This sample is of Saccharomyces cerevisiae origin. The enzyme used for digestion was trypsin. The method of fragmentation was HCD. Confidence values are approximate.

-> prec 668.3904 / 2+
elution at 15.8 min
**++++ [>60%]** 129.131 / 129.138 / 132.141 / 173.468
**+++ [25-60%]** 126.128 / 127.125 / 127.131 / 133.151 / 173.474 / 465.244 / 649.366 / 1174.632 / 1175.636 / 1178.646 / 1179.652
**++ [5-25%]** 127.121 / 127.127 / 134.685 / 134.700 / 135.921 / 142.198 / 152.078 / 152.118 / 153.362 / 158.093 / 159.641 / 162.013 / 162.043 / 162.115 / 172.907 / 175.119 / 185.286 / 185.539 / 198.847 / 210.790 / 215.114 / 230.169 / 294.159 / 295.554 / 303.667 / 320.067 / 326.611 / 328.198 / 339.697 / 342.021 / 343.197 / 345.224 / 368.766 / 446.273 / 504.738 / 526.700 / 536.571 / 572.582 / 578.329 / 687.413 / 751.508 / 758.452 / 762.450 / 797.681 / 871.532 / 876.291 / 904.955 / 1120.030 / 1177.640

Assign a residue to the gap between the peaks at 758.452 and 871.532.
Difference 113.080, in line with leucine or isoleucine (L/I) (residue mass 113.084).

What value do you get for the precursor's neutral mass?
Neutral mass = 2 × (m/z − 1.00728) = 1334.766 Da.

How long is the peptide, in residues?
9 residues long.

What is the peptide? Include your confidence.
(itraq8)-C(cam)IAIQTLGR (very strong, 99%)

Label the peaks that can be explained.
158.093	y(1)-NH3
175.119	y(1)
215.114	y(2)-NH3
328.198	y(3)-NH3
345.224	y(3)
446.273	y(4)
465.244	b(1)
578.329	b(2)
649.366	b(3)
687.413	y(6)
758.452	y(7)
762.450	b(4)
871.532	y(8)